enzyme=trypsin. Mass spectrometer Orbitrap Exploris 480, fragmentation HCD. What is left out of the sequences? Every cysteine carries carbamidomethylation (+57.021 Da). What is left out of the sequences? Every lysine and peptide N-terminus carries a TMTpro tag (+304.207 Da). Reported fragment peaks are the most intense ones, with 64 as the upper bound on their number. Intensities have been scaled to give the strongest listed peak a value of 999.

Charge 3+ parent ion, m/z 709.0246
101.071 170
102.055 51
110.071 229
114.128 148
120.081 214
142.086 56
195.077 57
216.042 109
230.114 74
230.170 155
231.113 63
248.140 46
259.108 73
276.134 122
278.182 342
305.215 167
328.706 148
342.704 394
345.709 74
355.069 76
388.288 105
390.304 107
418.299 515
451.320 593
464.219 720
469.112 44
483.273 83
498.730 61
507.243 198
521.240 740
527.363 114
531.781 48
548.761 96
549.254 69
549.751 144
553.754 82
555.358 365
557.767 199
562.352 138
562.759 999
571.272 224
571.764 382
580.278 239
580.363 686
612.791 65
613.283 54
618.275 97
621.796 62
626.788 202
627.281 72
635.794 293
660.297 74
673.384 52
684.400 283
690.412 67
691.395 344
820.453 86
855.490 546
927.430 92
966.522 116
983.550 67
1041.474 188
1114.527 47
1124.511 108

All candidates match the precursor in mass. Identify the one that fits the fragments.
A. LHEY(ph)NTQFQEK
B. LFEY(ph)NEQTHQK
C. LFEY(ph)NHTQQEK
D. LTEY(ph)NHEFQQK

A.

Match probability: 99%
Peaks accounted for: b(6)-H2O 2+ 562.76; b(5) 2+ 521.24; b(4) 2+ 464.22; y(2) 580.36; y(1) 451.32; y(4) 855.49; b(1) 418.30; b(3) 2+ 342.70; b(6) 2+ 571.76; b(2) 555.36; y(3)-NH3 691.40; b(2) 2+ 278.18; b(7) 2+ 635.79; b(3) 684.40; imm. H 110.07; imm. F 120.08; b(7)-H2O 2+ 626.79; b(5) 1041.47; imm. Q 101.07; intact tag 305.22; y(2)-H2O 562.35; int(QF) 276.13; y(5)-NH3 966.52; a(2) 527.36; imm. Y(ph) 216.04; b(6)-H2O 1124.51; a(1) 390.30; b(4) 927.43; y(5)-H2O 2+ 483.27; y(3)-H2O 2+ 345.71; int(TQ) 230.11; b(7)-NH3 2+ 627.28; y(3)-H2O 690.41; y(5) 983.55; imm. E 102.06; int(QF-CO) 248.14